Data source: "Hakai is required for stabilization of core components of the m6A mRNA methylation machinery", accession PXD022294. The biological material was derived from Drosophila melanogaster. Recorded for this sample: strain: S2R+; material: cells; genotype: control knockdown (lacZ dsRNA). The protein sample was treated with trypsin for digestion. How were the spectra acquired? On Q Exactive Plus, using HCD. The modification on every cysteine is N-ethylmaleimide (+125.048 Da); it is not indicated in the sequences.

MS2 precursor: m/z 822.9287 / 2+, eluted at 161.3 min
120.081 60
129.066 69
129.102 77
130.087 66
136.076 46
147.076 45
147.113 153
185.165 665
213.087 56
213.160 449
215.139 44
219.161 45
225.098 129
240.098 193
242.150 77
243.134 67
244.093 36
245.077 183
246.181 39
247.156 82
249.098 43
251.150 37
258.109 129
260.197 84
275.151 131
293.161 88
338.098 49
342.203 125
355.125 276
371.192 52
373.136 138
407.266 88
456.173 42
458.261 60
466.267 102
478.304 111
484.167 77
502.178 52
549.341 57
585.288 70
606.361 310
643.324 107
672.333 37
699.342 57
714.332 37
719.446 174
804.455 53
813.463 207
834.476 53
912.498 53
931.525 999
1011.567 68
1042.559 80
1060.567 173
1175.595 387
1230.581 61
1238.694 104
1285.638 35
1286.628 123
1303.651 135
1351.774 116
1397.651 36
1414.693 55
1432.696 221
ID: VIEQDEPDIGAAFLK 0.99
PTMs: none; Calculated mass: 1643.8407 Da; Mass error: +1.3 ppm; Share of listed intensity explained: 79%; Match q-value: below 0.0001; Protein match: ArfGAP with SH3 domain, ANK repeat and PH domain-containing protein (Asap, A1Z7A6); Location: 87-101; Residues whose order the peaks leave open: V1-I2
Labelled peaks: y1 = 147.113, y2 = 260.197, y3 = 407.266, y4 = 478.304, y5 = 549.341, y6 = 606.361, y7 = 719.446, y8 = 834.476, y9 = 931.525, y9++ = 466.267, y10 = 1060.567, y11 = 1175.595, y12 = 1303.651, y13 = 1432.696, b2 = 213.160, b3 = 342.203, b5 = 585.288, b6 = 714.332, y1-H2O = 129.102, y1-NH3 = 130.087, y10-H2O = 1042.559, y12-H2O = 1285.638, y12-NH3 = 1286.628, y12-H2O++ = 643.324, y13-H2O = 1414.693, a2 = 185.165, int. GA = 129.066, int. PD = 213.087, int. IE-CO = 215.139, int. EQ-H2O = 240.098, int. IGA = 242.150, int. IE = 243.134, int. QD = 244.093, int. DE = 245.077, int. EQ = 258.109, int. EQD-H2O = 355.125, int. IEQ = 371.192, int. EQD = 373.136, int. EQDE = 502.178, Imm-F = 120.081